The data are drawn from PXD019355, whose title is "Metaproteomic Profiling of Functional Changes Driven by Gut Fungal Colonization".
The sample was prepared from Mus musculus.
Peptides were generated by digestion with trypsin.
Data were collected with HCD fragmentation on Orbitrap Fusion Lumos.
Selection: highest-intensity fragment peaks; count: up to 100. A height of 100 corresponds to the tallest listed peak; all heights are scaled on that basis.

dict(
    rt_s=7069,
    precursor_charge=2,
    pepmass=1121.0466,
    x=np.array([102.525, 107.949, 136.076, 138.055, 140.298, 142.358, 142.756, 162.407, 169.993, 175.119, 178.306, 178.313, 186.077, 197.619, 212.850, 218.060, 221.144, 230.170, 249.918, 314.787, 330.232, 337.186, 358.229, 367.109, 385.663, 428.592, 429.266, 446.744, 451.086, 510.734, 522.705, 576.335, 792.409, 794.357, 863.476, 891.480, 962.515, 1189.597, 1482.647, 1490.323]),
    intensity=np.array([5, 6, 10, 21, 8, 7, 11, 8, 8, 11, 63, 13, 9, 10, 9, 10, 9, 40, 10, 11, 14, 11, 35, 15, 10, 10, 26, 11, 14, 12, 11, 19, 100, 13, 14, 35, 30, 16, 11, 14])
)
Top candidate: (+229.16)-QAFTDVATGSLGQGLGAAC(+57.02)GM
Estimated confidence: 0.90
Lower-ranked matches: none in contention
Mods: a TMT 6/10/11-plex tag on the N-terminus and carbamidomethylation on C19
Chemical formula: C91[13C]4H154N25[15N]O32S2
Monoisotopic mass: 2240.0768 Da
Intensity explained: 48%
Source protein: Transketolase (Tkt, P40142)
Specificity: one end was not made by the enzyme
Matched peaks: 367.109 = y_3 | 358.229 = b_1 | 429.266 = b_2 | 576.335 = b_3 | 792.409 = b_5 | 891.480 = b_6 | 962.515 = b_7 | 1189.597 = b_10-18 | 330.232 = a_1 | 218.060 = internal C(+57.02)G | 230.170 = whole tag